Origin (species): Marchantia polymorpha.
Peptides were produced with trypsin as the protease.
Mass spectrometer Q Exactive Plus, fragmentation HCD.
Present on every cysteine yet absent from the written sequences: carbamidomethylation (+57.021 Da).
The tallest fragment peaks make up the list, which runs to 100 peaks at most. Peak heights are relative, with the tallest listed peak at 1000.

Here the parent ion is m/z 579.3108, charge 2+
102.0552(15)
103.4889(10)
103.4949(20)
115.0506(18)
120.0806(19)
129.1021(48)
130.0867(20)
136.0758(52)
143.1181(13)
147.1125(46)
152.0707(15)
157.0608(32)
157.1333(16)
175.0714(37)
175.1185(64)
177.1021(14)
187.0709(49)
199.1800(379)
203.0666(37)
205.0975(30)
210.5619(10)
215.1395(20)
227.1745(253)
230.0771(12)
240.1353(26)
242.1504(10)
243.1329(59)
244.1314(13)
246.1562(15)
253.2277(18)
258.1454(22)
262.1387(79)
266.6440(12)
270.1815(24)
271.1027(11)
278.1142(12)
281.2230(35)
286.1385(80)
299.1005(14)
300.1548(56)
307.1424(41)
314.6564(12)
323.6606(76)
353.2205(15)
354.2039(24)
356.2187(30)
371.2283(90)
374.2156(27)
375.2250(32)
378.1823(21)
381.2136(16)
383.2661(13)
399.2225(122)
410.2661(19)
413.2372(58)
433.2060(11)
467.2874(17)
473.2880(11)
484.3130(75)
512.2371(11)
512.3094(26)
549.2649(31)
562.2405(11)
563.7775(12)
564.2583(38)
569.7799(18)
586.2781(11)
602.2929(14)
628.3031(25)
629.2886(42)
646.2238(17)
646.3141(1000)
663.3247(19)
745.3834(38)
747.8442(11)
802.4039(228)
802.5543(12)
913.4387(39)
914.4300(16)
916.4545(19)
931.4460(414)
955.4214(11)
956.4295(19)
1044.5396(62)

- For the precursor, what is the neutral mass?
  1156.607 Da, found by subtracting 1.00728 from the m/z and multiplying the difference by 2.

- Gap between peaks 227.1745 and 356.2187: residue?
  The peaks are 129.0442 apart, matching glutamate (E) with residue mass 129.0426.

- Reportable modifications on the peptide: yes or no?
  The answer is no.

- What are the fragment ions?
  175.1185 -> y1+ +R; 549.2649 -> y5+; 646.3141 -> y6+ +P; 323.6606 -> y6++; 745.3834 -> y7+ +V; 802.4039 -> y8+ +G; 931.4460 -> y9+ +E; 1044.5396 -> y10+ +L; 227.1745 -> b2+ +IL; 356.2187 -> b3+ +E; 413.2372 -> b4+ +G; 512.3094 -> b5+ +V; 628.3031 -> y6-H2O+; 629.2886 -> y6-NH3+; 314.6564 -> y6-H2O++; 913.4387 -> y9-H2O+; 914.4300 -> y9-NH3+; 199.1800 -> a2+; 484.3130 -> a5+; 187.0709 -> internal EG; 215.1395 -> internal LE-CO; 243.1329 -> internal LE; 286.1385 -> internal EGV; 300.1548 -> internal LEG; 399.2225 -> internal LEGV; 102.0552 -> Imm-E

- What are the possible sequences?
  {"ILEGVPGTSER": "high, 99%"}

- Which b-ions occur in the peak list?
  b2, b3, b4 and b5.

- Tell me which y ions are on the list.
  y1, y5, y6, y7, y8, y9 and y10.

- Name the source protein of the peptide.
  K Homology domain-containing protein (AXG93_392s1400, A0A176WRQ4), residues 109 to 119; it is shared, with other genes numbering 1.